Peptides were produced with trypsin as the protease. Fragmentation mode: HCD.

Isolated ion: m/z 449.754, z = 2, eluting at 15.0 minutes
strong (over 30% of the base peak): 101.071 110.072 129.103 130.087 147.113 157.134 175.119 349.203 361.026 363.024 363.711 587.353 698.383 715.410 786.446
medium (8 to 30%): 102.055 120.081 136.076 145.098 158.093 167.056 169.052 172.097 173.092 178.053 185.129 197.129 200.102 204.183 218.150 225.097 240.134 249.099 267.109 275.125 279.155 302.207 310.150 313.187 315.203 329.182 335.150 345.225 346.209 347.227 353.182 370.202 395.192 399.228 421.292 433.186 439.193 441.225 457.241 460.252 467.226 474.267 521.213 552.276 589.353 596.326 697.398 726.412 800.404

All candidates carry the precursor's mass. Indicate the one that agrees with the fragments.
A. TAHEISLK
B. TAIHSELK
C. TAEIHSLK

A
A count of matched b and y ions gives 10 for A, 5 for B and 7 for C.

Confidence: confident, 99%
Peak labels:
immonium E 102.06
immonium H 110.07
y1-H2O 129.10
y1-NH3 130.09
a2 145.10
y1 147.11
b2 173.09
b3 310.15
y3 347.23
y6²⁺ 363.71
y7²⁺ 399.23
b4 439.19
internal-HEIS 467.23
b5 552.28
y5 589.35
y6 726.41
Likely also present: LAQIQQAK [z=2] - b2 185.13, y2 218.15, b3 313.19, y3 346.21, y4 474.27, y5 587.35, y6 715.41, y7 786.45